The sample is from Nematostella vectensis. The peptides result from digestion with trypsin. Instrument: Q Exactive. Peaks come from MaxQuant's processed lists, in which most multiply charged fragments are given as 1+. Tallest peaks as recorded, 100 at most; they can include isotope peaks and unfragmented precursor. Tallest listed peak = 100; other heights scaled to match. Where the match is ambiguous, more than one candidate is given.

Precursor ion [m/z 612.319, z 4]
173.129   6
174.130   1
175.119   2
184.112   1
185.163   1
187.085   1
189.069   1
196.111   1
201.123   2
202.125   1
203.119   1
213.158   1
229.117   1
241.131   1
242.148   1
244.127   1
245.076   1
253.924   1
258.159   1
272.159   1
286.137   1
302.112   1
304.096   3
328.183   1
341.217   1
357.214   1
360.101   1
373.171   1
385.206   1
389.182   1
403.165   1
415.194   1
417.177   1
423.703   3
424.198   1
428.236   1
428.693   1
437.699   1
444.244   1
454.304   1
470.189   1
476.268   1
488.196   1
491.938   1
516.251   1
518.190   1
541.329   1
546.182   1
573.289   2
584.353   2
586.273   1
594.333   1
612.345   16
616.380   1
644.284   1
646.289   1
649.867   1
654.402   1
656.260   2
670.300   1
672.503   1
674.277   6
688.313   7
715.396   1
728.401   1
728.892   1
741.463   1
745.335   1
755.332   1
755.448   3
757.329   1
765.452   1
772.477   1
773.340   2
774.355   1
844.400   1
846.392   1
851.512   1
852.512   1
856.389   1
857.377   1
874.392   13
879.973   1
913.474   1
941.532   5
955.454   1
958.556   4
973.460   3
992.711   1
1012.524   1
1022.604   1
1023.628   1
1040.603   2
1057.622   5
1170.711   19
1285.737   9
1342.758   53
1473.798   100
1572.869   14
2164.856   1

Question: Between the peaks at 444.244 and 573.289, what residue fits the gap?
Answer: The two peaks differ by 129.045; this matches glutamate (E), residue mass 129.043.

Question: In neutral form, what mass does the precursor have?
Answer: Computed: 2445.247 Da. Method: (m/z − 1.00728) × 4.

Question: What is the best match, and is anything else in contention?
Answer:
1. SLKDEDWVMGDIVWTLINRR [99%]

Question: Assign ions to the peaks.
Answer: a2 173.13, a2 13C 174.13, y1 175.12, int. IV-CO 185.16, int. MG 189.07, b2 201.12, b2 13C 202.13, int. IV 213.16, int. DI 229.12, int. KD 244.13, int. DE 245.08, int. GDI 286.14, int. DW 302.11, int. MGD 304.10, int. LIN 341.22, int. LKD 357.21, int. DED 360.10, int. KDE 373.17, int. GDIV 385.21, int. VMGD 403.17, int. MGDI 417.18, y3-NH3 428.24, b7-H2O++ 428.69, b7++ 437.70, b4 444.24, int. KDED 488.20, y12+++ 491.94, int. DEDW 546.18, b5 573.29, y5-NH3 654.40, b6-H2O 670.30, b6 688.31, y12-H2O++ 728.40, y12-NH3++ 728.89, y6-NH3 755.45, y6 772.48, b7-H2O 856.39, b7 874.39, y14++ 879.97, y7-NH3 941.53, b8-H2O 955.45, y7 958.56, b8 973.46, y8-NH3 1040.60, y8 1057.62, y9 1170.71, y10 1285.74, y11 1342.76, y12 1473.80, y13 1572.87